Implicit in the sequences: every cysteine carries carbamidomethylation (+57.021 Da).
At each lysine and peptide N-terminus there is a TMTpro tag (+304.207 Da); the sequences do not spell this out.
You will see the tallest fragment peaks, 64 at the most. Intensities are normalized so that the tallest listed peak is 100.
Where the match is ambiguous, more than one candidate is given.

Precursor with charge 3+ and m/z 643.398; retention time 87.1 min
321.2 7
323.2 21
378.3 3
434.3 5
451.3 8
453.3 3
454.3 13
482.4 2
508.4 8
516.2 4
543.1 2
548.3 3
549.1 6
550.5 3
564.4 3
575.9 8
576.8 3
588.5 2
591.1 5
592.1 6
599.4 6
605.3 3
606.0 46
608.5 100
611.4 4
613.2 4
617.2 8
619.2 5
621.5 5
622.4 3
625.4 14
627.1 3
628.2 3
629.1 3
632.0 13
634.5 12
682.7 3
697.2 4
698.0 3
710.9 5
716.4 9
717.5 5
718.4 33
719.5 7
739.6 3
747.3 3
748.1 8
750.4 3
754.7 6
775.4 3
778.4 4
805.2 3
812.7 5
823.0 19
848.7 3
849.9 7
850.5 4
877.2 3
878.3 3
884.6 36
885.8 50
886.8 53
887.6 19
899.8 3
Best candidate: ETGWKPLGK [99%]
Modifications: only the fixed ones; Monoisotopic mass: 1927.1713 Da; Intensity explained: 18%; From protein: Histone acetyltransferase KAT2A (KAT2A, Q92830); Protein's organism: Homo sapiens; Neutral mass: 1927.172 Da; Residues whose order the peaks leave open: T2-W4
Identified fragments:
321.2 7 unassigned
323.2 21 unassigned
378.3 3 unassigned
434.3 5 unassigned
451.3 8 y1
453.3 3 unassigned
454.3 13 unassigned
482.4 2 unassigned
508.4 8 y2
516.2 4 unassigned
543.1 2 unassigned
548.3 3 unassigned
549.1 6 unassigned
550.5 3 unassigned
564.4 3 unassigned
575.9 8 unassigned
576.8 3 unassigned
588.5 2 unassigned
591.1 5 unassigned
592.1 6 unassigned
599.4 6 unassigned
605.3 3 unassigned
606.0 46 b5(2+)
608.5 100 unassigned
611.4 4 unassigned
613.2 4 unassigned
617.2 8 unassigned
619.2 5 unassigned
621.5 5 y3
622.4 3 unassigned
625.4 14 unassigned
627.1 3 unassigned
628.2 3 unassigned
629.1 3 unassigned
632.0 13 unassigned
634.5 12 unassigned
682.7 3 unassigned
697.2 4 unassigned
698.0 3 unassigned
710.9 5 unassigned
716.4 9 unassigned
717.5 5 unassigned
718.4 33 y4
719.5 7 y4 M+1
739.6 3 unassigned
747.3 3 unassigned
748.1 8 y8(2+)
750.4 3 unassigned
754.7 6 unassigned
775.4 3 unassigned
778.4 4 b4
805.2 3 unassigned
812.7 5 unassigned
823.0 19 unassigned
848.7 3 unassigned
849.9 7 unassigned
850.5 4 unassigned
877.2 3 unassigned
878.3 3 unassigned
884.6 36 unassigned
885.8 50 unassigned
886.8 53 unassigned
887.6 19 unassigned
899.8 3 unassigned

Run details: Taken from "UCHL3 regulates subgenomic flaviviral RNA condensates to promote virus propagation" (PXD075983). The sample was sourced from Homo sapiens. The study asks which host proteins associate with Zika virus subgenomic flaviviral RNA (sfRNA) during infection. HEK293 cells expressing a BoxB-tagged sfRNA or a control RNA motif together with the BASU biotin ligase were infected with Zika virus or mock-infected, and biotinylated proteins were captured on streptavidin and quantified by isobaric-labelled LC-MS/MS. Sample details: strain: HEK293; material: streptavidin pulldown of cell lysate; extract: biotinylated proteins (BASU proximity labelling, streptavidin enrichment); mixed conditions: ZIKV sfRNA-BoxB or control RNA motif, Zika virus or mock infection. Peptides were generated by digestion with trypsin. Fragmentation: CID; instrument: Q Exactive HF. Low-resolution MS/MS; allow 0.5 m/z on fragment masses.